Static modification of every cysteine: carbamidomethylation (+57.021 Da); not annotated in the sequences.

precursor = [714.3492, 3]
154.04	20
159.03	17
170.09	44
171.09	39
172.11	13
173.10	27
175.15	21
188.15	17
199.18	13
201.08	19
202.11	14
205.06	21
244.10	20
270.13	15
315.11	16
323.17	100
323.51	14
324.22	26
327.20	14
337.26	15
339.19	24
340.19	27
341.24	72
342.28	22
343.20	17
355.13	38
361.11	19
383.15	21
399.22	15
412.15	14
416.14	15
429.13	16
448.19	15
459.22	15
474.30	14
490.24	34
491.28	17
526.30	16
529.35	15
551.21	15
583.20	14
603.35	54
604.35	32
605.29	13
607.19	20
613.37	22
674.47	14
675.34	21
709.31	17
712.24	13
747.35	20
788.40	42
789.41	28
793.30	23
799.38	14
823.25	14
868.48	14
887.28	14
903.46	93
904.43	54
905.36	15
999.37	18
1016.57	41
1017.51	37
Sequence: GM[Oxidation]YGWTVNSLIDNALESVR (0.99)
Modifications: oxidation on M2
Chemical formula: C93H145N25O31S
Share of listed intensity explained: 33%
Protein: Peptidase S8 and S53, subtilisin, kexin, sedolisin (Tery_2365, Q112I9)
Residues: 561-579
Organism: Trichodesmium erythraeum
Observed mass: 2140.026 Da
Residues the ladder does not order: G1-M2, Y3-T6, V7-L10, S17-V18
Assigned peaks: 159.03 immonium W | 175.15 y1 | 205.06 b2 | 340.19 a3 | 361.11 y3 | 490.24 y4 | 583.20 a5 | 603.35 y5 | 674.47 y6 | 712.24 b6 | 788.40 y7 | 789.41 y7 iso1 | 793.30 b7-H2O | 903.46 y8 | 904.43 y8 iso1 | 1016.57 y9

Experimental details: The sample material stems from Trichodesmium erythraeum IMS101. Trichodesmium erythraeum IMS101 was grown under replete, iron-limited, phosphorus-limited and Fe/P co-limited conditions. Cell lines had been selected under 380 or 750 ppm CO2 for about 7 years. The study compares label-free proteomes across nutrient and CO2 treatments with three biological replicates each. Sample details: strain: IMS101. The proteins had been digested by trypsin. The instrument was Orbitrap Fusion. Fragment tolerance: 0.5 m/z.